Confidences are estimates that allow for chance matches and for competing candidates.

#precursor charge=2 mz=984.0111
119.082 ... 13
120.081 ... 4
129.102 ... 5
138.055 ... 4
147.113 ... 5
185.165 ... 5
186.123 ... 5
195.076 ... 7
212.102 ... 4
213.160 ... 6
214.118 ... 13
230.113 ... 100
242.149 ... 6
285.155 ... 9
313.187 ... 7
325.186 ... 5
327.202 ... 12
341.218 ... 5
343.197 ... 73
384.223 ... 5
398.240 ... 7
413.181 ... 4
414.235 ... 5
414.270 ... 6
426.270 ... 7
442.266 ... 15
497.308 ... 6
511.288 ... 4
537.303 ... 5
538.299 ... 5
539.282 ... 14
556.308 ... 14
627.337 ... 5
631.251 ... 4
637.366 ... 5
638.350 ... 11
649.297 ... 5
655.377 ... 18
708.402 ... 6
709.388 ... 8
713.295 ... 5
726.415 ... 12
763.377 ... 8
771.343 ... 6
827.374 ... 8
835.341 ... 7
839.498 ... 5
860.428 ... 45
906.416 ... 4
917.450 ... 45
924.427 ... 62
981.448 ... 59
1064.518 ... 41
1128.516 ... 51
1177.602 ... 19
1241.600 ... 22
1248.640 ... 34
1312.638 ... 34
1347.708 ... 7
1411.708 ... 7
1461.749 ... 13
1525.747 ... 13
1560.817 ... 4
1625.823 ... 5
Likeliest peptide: TQLVNVAIFGPPW[Dioxidation]M[Oxidation]AFK
Match probability: 85%
Close rivals: something unlisted, 15%
Error: +2.7 ppm
Intensity explained: 92%
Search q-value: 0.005
Protein match: Cell surface glycoprotein MUC18 (MCAM, P43121)
Organism: Homo sapiens
Order not shown by the fragments: T1-Q2, P12-F16
Ions assigned:
119.082 ... 13 <unassigned>
120.081 ... 4 <imm(F)>
129.102 ... 5 <y1-H2O>
138.055 ... 4 <unassigned>
147.113 ... 5 <y1>
185.165 ... 5 <int. LV-CO>
186.123 ... 5 <int. VN-CO>
195.076 ... 7 <unassigned>
212.102 ... 4 <b2-H2O>
213.160 ... 6 <int. LV>
214.118 ... 13 <int. VN>
230.113 ... 100 <b2>
242.149 ... 6 <int. QL>
285.155 ... 9 <int. NVA>
313.187 ... 7 <int. VNV>
325.186 ... 5 <b3-H2O>
327.202 ... 12 <int. LVN>
341.218 ... 5 <int. QLV>
343.197 ... 73 <b3>
384.223 ... 5 <int. VNVA>
398.240 ... 7 <int. NVAI>
413.181 ... 4 <int. PPW[Dioxidation]>
414.235 ... 5 <unassigned>
414.270 ... 6 <a4>
426.270 ... 7 <int. LVNV>
442.266 ... 15 <b4>
497.308 ... 6 <unassigned>
511.288 ... 4 <unassigned>
537.303 ... 5 <unassigned>
538.299 ... 5 <b5-H2O>
539.282 ... 14 <b5-NH3>
556.308 ... 14 <b5>
627.337 ... 5 <unassigned>
631.251 ... 4 <int. PPW[Dioxidation]M[Oxidation]A>
637.366 ... 5 <b6-H2O>
638.350 ... 11 <b6-NH3>
649.297 ... 5 <unassigned>
655.377 ... 18 <b6>
708.402 ... 6 <b7-H2O>
709.388 ... 8 <b7-NH3>
713.295 ... 5 <y5-NH3>
726.415 ... 12 <b7>
763.377 ... 8 <y13++>
771.343 ... 6 <unassigned>
827.374 ... 8 <y6>
835.341 ... 7 <unassigned>
839.498 ... 5 <b8>
860.428 ... 45 <y7-CH4SO>
906.416 ... 4 <unassigned>
917.450 ... 45 <y8-CH4SO>
924.427 ... 62 <y7>
981.448 ... 59 <y8>
1064.518 ... 41 <y9-CH4SO>
1128.516 ... 51 <y9>
1177.602 ... 19 <y10-CH4SO>
1241.600 ... 22 <y10>
1248.640 ... 34 <y11-CH4SO>
1312.638 ... 34 <y11>
1347.708 ... 7 <y12-CH4SO>
1411.708 ... 7 <y12>
1461.749 ... 13 <y13-CH4SO>
1525.747 ... 13 <y13>
1560.817 ... 4 <y14-CH4SO>
1625.823 ... 5 <unassigned>

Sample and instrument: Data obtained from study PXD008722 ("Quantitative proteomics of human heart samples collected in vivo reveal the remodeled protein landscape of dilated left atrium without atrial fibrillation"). The sample is from Homo sapiens. Sample details: material: right atrium biopsy; clinical group: mitral valve regurgitation; fraction: 7. The digestion used trypsin. Acquisition: HCD on Q Exactive.